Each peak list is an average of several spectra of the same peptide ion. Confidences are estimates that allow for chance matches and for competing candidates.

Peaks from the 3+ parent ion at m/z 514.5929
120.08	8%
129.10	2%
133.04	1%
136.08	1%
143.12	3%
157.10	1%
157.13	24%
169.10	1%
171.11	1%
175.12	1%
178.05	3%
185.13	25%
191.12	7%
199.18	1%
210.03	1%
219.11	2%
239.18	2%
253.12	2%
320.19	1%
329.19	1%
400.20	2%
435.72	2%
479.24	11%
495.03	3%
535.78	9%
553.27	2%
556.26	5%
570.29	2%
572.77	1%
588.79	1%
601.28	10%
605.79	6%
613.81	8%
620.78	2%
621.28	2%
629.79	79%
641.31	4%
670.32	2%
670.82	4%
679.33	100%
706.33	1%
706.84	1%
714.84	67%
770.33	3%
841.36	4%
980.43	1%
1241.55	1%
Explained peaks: 679.33 -> y13^2 | 629.79 -> y12^2 | 714.84 -> y14^2 | 185.13 -> b2 | 157.13 -> a2 | 601.28 -> y11^2 | 120.08 -> imm F | 841.36 -> y8 | 670.82 -> y13-NH3^2 | 143.12 -> int AV-CO | 770.33 -> y7 | 621.28 -> y12-NH3^2 | 253.12 -> y2 | 129.10 -> int VG-CO | 620.78 -> y12-H2O^2 | 670.32 -> y13-H2O^2 | 171.11 -> int AV | 706.84 -> y14-NH3^2 iso1 | 572.77 -> y10^2 | 980.43 -> y9-NH3 | 706.33 -> y14-NH3^2 | 1241.55 -> y12-NH3 | 157.10 -> int VG | 133.04 -> imm C(cam)
First choice: IAVGGFRAGSC(+57.02)GRSF
Assignment confidence: confident, 99%
Share of listed intensity explained: 82% | Bonds covered: 8 of 14 | Species: Homo sapiens | Stretches of unproven order: F6-R7, G9-R13, S14-F15

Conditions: organism=Homo sapiens. For these spectra the fragmentation method was HCD.